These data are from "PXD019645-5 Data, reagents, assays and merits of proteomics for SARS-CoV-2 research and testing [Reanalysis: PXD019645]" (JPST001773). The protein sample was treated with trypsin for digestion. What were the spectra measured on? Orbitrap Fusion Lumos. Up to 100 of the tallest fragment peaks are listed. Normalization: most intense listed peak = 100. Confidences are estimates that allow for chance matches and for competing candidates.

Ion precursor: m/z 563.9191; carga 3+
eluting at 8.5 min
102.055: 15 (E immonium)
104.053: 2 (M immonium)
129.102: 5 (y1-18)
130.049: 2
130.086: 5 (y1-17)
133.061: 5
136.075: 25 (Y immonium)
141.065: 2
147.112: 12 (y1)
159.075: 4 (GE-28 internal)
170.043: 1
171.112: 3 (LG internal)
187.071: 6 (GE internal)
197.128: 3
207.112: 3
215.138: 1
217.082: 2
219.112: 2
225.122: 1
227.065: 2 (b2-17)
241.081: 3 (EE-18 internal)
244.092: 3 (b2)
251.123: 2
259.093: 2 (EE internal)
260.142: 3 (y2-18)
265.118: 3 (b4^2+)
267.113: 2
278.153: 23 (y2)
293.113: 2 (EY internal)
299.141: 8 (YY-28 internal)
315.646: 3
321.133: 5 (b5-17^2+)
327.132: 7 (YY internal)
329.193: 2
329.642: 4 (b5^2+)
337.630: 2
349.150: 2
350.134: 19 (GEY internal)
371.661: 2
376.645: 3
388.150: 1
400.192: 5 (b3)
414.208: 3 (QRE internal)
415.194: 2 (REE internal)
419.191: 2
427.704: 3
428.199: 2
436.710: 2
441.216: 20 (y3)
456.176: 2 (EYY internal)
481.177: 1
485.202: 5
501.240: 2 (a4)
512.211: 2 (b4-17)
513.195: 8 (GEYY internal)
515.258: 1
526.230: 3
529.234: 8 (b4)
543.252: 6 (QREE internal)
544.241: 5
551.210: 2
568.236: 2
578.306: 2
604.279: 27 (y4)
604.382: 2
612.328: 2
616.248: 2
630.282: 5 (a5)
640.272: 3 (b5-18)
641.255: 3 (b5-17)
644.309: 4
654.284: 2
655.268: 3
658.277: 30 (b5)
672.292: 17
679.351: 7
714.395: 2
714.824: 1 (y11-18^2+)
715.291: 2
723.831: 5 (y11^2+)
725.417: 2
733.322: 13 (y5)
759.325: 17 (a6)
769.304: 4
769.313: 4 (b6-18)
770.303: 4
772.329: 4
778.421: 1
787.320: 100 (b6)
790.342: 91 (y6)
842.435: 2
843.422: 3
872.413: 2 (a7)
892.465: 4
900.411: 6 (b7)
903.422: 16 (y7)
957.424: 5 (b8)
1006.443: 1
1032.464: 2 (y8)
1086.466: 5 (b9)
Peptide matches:
* DQREEELGEYYMK 0.99
Modified residues: none; Formula: C72H108N18O27S; Monoisotopic mass: 1688.7352 Da; Share of listed intensity explained: 80%; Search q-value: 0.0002; Neutral mass: 1688.735 Da; Residues the ladder does not order: D1-Q2